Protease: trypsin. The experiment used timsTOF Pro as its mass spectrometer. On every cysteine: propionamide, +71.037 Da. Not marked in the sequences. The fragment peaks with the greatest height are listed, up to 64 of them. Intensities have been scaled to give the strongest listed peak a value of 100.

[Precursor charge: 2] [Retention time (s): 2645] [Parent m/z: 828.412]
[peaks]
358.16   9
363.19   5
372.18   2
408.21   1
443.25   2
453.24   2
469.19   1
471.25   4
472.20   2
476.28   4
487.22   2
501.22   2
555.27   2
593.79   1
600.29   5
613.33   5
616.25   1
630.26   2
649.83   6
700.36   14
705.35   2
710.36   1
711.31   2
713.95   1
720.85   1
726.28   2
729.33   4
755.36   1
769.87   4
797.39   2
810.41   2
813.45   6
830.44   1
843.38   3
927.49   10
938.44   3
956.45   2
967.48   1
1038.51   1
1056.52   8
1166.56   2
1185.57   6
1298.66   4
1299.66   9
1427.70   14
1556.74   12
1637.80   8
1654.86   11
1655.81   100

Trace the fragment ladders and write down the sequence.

Precursor record: m/z 828.412 | charge 2+ | neutral mass 1654.809 Da.

In the y series, reading runs from the C-terminus and begins at water plus a proton (19.018):
y(n) 363.19: +344.17 = a gap, left open
y(n) 476.28: +113.09 = L/I
y(n) 613.33: +137.05 = H
y(n) 700.36: +87.03 = S
y(n) 813.45: +113.09 = L/I
y(n) 927.49: +114.04 = N
y(n) 1056.52: +129.03 = E
y(n) 1185.57: +129.05 = E
y(n) 1298.66: +113.09 = L/I
y(n) 1427.70: +129.04 = E
y(n) 1556.74: +129.04 = E
MH+ exceeds the last y ion by 99.08, corresponding to V

b series (read from the N-terminus; start 1.007, a proton):
b(n) 358.16: +357.15 = a gap, left open
b(n) 471.25: +113.09 = L/I
b(n) 600.29: +129.04 = E
b(n) 729.33: +129.04 = E
b(n) 843.38: +114.05 = N
b(n) 956.45: +113.07 = L/I

That gives VEELEENLSHL(344.17 Da); these steps do not settle the rest. Each L may be isoleucine.

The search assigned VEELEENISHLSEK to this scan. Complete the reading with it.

The gap of 344.17 is SEK, calculated 344.170.
Its calculated mass is 1654.805 Da, and the precursor gives 1654.809.

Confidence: 0.99
Interpreted peaks:
- y3+, 363.19
- y4+, 476.28
- y5+, 613.33
- y6+, 700.36
- y7+, 813.45
- y8+, 927.49
- y9+, 1056.52
- y10+, 1185.57
- y11+, 1298.66
- y11++, 649.83
- y12+, 1427.70
- y13+, 1556.74
- b3+, 358.16
- b4+, 471.25
- b5+, 600.29
- b6+, 729.33
- b7+, 843.38
- b8+, 956.45
- b13++, 755.36
- y9-H2O+, 1038.51
- y12-H2O++, 705.35
- y13-H2O++, 769.87
- b4-H2O+, 453.24
- b6-H2O+, 711.31
- b8-H2O+, 938.44
- a4+, 443.25
- parent+, 1655.81
- int(EEL), 372.18
- int(EELE), 501.22